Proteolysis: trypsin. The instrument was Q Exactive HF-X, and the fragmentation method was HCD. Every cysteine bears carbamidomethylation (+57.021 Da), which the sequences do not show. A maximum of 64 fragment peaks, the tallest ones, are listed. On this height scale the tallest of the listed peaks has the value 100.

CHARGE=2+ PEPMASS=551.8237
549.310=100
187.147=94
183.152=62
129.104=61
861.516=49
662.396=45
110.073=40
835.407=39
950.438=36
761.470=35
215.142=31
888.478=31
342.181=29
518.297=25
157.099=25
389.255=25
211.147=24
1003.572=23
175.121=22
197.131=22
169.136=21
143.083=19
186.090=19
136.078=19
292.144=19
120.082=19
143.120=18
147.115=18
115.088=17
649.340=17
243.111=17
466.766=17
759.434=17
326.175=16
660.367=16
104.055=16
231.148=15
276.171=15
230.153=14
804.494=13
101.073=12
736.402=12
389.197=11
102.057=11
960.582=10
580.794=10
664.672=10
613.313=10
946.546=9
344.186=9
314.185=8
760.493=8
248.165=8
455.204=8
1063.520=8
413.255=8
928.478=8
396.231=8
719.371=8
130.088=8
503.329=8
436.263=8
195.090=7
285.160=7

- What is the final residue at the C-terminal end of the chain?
  Lysine (K)

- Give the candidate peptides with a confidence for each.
  VGGQVLPGFTK (0.99)

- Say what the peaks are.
  147.115 is y1 +K, 248.165 is y2 +T, 549.310 is y5 +PGF, 662.396 is y6 +L, 761.470 is y7 +V, 946.546 is y9 +GQ, 1003.572 is y10 +G, 157.099 is b2 +VG, 342.181 is b4 +GQ, 130.088 is y1-NH3, 230.153 is y2-H2O, 436.263 is y8-H2O^2, 129.104 is a2, 314.185 is a4, 243.111 is int. GGQ, 285.160 is int. GQV, 101.073 is imm(Q), 120.082 is imm(F)
Probable co-eluting peptide: AAVGSTLSGIVK, 2+, precursor 551.84. Ions: 143.083 is b2, 503.329 is y5, 804.494 is y8, 861.516 is y9, 960.582 is y10